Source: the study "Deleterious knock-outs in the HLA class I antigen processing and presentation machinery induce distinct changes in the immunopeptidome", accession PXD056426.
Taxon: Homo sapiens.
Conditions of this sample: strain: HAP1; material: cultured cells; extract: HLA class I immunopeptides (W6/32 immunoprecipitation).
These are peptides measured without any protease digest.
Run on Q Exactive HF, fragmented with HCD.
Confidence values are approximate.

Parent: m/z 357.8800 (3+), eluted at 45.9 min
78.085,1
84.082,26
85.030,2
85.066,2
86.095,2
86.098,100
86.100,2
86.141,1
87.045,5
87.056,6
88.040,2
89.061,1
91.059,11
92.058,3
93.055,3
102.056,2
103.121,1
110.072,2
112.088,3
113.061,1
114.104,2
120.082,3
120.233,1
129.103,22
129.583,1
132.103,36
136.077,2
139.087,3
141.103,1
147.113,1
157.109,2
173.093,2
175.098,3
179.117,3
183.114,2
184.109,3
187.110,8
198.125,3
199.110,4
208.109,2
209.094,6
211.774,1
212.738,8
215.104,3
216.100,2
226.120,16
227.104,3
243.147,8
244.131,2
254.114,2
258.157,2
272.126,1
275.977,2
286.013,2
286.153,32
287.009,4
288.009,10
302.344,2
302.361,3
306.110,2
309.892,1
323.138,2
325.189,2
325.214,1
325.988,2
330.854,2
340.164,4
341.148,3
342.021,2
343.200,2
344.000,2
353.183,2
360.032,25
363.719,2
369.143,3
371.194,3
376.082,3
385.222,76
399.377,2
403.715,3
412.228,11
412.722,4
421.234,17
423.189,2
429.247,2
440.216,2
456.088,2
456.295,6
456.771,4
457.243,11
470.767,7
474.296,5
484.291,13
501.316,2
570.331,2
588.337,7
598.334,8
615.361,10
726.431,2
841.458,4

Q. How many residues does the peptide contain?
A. It has 9 residues.

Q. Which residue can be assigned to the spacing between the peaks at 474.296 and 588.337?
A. The observed gap, 114.041, agrees with the residue mass of asparagine (N), 114.043.

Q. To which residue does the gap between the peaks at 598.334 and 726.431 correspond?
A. A residue mass of 128.095, that of lysine (K), matches the observed gap of 128.097.

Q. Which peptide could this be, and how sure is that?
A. REVVNKDVL - 0.99

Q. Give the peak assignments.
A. 84.08: K-NH3 immonium, 86.10: L/I immonium, 87.06: N immonium, 88.04: D immonium, 102.06: E immonium, 112.09: R-NH3 immonium, 132.10: y1+, 184.11: b3-H2O++, 187.11: int(DV-CO), 215.10: int(DV), 243.15: int(NK), 244.13: int(KD), 258.16: a2+, 286.15: b2+, 343.20: int(KDV), 363.72: b6++, 385.22: b3+, 412.23: b7-H2O++, 412.72: b7-NH3++, 421.23: b7++, 456.30: a4+, 457.24: int(VNKD), 470.77: b8++, 474.30: y4+, 484.29: b4+, 570.33: y5-H2O+, 588.34: y5+, 598.33: b5+, 726.43: b6+, 841.46: b7+

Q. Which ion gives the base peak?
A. Assignment for m/z 86.098: L/I immonium, i.e. the immonium ion of leucine or isoleucine.

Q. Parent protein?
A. DNA replication licensing factor MCM7 (MCM7, P33993), residues 91 to 99.

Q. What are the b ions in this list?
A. b2, b3, b4, b5, b6, b7 and b8.